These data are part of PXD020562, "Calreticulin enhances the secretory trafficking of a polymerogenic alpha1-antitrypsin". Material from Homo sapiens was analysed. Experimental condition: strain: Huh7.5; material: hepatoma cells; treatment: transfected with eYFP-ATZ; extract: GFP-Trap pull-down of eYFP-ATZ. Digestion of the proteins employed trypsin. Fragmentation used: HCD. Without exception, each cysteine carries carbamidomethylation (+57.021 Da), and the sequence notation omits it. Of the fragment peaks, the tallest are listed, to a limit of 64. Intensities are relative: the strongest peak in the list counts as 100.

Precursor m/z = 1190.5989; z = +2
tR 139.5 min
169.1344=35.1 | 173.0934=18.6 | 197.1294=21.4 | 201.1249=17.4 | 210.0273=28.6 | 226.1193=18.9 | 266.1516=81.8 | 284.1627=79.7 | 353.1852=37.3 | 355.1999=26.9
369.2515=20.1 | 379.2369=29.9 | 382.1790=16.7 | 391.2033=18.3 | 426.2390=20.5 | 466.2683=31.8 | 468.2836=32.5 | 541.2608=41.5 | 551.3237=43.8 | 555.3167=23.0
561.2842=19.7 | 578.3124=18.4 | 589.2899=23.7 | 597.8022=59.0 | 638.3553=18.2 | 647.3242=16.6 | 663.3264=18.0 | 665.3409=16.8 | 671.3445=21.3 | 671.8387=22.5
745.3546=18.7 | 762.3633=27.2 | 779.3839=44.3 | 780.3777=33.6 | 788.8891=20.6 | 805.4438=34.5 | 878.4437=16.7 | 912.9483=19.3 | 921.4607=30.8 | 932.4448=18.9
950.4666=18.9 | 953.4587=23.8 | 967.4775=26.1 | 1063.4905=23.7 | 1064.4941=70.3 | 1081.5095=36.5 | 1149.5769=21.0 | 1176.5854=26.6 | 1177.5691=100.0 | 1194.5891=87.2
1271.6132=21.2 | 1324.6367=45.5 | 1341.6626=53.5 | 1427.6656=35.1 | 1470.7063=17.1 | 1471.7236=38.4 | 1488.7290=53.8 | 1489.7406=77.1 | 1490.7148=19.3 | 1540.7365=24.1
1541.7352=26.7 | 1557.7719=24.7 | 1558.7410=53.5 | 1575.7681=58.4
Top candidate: QLAHQSNSTNIFFSPVSIATAF
Posterior probability: 90%
PTMs: none
Monoisotopic mass: 2379.1859 Da
Mass error: -1.1 ppm
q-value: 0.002
Protein match: Alpha-1-antitrypsin (SERPINA1, P01009)
Position in protein: 64-85
Measured neutral mass: 2379.183 Da
Peak identities: 169.1344 (internal PV-CO), 173.0934 (internal AT), 197.1294 (internal PV), 201.1249 (internal SI), 266.1516 (internal SPV-H2O), 284.1627 (internal SPV), 382.1790 (internal FFS), 391.2033 (y4-H2O), 468.2836 (internal PVSIA), 561.2842 (b5-NH3), 578.3124 (b5), 589.2899 (b11-NH3^2), 597.8022 (b11^2), 647.3242 (b6-H2O), 665.3409 (b6), 671.3445 (b12^2), 762.3633 (b7-NH3), 779.3839 (b7), 805.4438 (y8), 921.4607 (b17-NH3^2), 967.4775 (b9), 1063.4905 (b10-H2O), 1064.4941 (b10-NH3), 1081.5095 (b10), 1176.5854 (b11-H2O), 1177.5691 (b11-NH3), 1194.5891 (b11), 1324.6367 (b12-NH3), 1341.6626 (b12), 1470.7063 (b13-H2O), 1471.7236 (b13-NH3), 1488.7290 (b13), 1489.7406 (b13 13C), 1557.7719 (b14-H2O), 1558.7410 (b14-NH3), 1575.7681 (b14)